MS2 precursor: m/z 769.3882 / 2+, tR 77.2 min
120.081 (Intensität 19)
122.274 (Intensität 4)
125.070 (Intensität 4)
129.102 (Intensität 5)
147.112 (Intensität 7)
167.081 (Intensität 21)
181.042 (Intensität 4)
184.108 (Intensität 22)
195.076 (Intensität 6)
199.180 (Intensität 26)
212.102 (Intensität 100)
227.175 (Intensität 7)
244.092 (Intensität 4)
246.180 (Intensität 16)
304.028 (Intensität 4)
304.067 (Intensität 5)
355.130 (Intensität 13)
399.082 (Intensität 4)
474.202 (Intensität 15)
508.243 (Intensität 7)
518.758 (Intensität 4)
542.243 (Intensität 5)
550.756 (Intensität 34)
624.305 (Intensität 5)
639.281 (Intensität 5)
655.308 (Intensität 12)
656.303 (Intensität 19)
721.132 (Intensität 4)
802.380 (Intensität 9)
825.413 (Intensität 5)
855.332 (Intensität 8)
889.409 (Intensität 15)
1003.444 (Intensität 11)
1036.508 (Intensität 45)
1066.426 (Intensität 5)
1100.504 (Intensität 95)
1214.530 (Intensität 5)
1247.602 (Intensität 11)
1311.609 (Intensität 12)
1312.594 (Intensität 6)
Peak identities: 147.112 is y1 +K, 246.180 is y2 +V, 508.243 is y4 +M[+15.9949]D, 655.308 is y5 +F, 802.380 is y6 +F, 889.409 is y7 +S, 1003.444 is y8 +N, 1100.504 is y9 +P, 550.756 is y9(2+), 1311.609 is y11 +PN, 656.303 is y11(2+), 227.175 is b2 +LI, 129.102 is y1-H2O, 825.413 is y7-CH4SO, 1036.508 is y9-CH4SO, 518.758 is y9-CH4SO(2+), 542.243 is y9-NH3(2+), 1247.602 is y11-CH4SO, 624.305 is y11-CH4SO(2+), 199.180 is a2, 184.108 is internal PN-CO, 212.102 is internal PN, 120.081 is immonium F
Best candidate: LIPNPNSFFM[+15.9949]DVK (prob. 99%)
Mods: oxidation on M10; Calculated monoisotopic mass: 1536.7647 Da; Mass error: -1.8 ppm; Bond coverage: 9 of 12; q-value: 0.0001; Protein: Ribosomal protein RPS27 (RPS27, S8EN92); Observed mass: 1536.762 Da; Stretches of unproven order: P3-N4, M10-D11

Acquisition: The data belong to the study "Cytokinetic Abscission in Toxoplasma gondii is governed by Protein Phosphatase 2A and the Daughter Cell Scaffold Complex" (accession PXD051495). Taxonomy: Toxoplasma gondii. Protease used: trypsin. Acquisition instrument: Q Exactive HF.